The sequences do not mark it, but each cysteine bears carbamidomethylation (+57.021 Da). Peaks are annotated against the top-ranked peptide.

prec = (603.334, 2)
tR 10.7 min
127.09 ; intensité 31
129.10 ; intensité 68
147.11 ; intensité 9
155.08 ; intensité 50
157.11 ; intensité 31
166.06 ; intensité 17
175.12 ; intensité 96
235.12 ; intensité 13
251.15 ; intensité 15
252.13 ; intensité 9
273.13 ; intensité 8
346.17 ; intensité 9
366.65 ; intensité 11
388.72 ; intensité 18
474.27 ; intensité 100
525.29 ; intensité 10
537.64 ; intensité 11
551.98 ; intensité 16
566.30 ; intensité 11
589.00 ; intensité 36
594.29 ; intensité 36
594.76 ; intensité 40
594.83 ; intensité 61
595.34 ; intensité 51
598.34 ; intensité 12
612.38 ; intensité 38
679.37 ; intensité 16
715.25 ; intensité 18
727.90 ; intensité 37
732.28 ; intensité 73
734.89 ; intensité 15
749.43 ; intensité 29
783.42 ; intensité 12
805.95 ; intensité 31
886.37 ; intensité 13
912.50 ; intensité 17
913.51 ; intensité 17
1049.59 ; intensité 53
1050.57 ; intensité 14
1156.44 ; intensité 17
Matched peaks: y1 at 175.12, y5 at 612.38, y7 at 912.50, y8(2+) at 525.29, b4 at 594.29, b5(2+) at 346.17, y1-18 at 157.11, precursor-17(2+) at 594.83, y7 M+1 at 913.51
Top hit: RHYHPIVQR
Match probability: 0.99
Theoretical neutral mass: 1204.6578 Da; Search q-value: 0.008; From protein: Nucleolar complex protein 3 homolog (NOC3L, Q8WTT2); Organism: Homo sapiens; Measured neutral mass: 1204.653 Da

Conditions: The sample originates from Homo sapiens. Recorded for this sample: strain: Flp-In 293 T-REx; material: cells; genotype: BirA*-GR3KR SUMOylation-deficient glucocorticoid receptor (K277,293,703R), tetracycline-inducible; treatment: dexamethasone; time: 6 h; extract: Strep-Tactin biotin pull-down. Cleavage enzyme: trypsin. The instrument in this experiment was LTQ Orbitrap Elite; ions were fragmented by HCD.